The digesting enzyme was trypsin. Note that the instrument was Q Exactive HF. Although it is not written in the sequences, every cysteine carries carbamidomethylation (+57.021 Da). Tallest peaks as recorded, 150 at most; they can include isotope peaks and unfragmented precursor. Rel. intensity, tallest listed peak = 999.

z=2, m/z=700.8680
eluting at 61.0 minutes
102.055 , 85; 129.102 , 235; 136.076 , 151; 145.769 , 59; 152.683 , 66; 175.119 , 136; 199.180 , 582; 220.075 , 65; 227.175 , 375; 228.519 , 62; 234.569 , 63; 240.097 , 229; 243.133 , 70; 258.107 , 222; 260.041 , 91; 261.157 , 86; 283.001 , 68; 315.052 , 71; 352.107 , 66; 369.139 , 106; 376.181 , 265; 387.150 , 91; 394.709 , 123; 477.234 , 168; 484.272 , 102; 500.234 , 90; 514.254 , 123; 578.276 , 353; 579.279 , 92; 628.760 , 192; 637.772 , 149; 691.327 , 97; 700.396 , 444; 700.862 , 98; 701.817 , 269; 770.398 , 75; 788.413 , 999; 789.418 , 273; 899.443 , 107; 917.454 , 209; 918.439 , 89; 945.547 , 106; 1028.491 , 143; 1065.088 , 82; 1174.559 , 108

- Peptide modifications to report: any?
  Nope.

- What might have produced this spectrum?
  1. LLEQEPITTDGGK - high, 99%

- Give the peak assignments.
  102.055: immonium E, 129.102: y1-H2O, 199.180: a2, 227.175: b2, 240.097: int EQ-H2O, 243.133: int LE, 258.107: int EQ, 261.157: y3, 369.139: int EQE-H2O, 376.181: y4, 387.150: int EQE, 394.709: y8²⁺, 477.234: y5, 484.272: b4, 500.234: int LEQE, 514.254: y10-H2O²⁺, 578.276: y6, 579.279: y6 13C, 700.862: precursor²⁺, 770.398: y8-H2O, 788.413: y8, 789.418: y8 13C, 899.443: y9-H2O, 917.454: y9, 1028.491: y10-NH3, 1174.559: y11

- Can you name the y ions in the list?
  y3, y4, y5, y6, y8, y9 and y11.

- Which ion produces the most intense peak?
  m/z 788.413 is due to y8, that is, the last 8 residues (PITTDGGK), charge 1+.